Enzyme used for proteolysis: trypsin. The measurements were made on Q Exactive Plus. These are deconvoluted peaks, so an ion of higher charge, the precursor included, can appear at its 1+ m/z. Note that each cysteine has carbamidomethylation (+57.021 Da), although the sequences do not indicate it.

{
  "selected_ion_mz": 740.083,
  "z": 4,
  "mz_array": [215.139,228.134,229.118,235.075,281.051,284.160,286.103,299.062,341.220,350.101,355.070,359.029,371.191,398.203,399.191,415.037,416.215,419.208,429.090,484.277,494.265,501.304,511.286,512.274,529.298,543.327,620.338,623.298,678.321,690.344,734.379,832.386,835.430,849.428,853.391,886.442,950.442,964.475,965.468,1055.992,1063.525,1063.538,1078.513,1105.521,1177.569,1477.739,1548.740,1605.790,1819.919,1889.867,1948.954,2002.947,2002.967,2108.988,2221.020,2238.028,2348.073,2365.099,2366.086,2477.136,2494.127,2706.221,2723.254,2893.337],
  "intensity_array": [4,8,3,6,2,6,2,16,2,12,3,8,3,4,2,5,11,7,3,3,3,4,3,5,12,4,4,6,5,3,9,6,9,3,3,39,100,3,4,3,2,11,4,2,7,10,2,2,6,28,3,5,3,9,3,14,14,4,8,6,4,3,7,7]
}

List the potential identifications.
  SM[Oxidation]DLEQECETLREELNETNSETKR [99%]

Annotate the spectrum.
b2	235.075
b3-64	286.103
b3	350.101
internal LEQ	371.191
b4-64	399.191
y5	620.338
y6	734.379
y20^3	832.386
y7	835.430
y8	964.475
y9	1078.513
y13	1605.790
y15	1819.919
y16	1948.954
y17	2108.988
y18-17	2221.020
y18	2238.028
y19-18	2348.073
y19	2366.086
y20-18	2477.136
y22-17	2706.221
y22	2723.254

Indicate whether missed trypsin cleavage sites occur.
2, located after R12 and K23.

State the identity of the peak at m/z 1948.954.
You are looking at y16 at m/z 1948.954, which corresponds to the last 16 residues (ETLREELNETNSETKR), charge 1+.

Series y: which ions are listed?
y5, y6, y7, y8, y9, y13, y15, y16, y17, y18, y19, y20 and y22.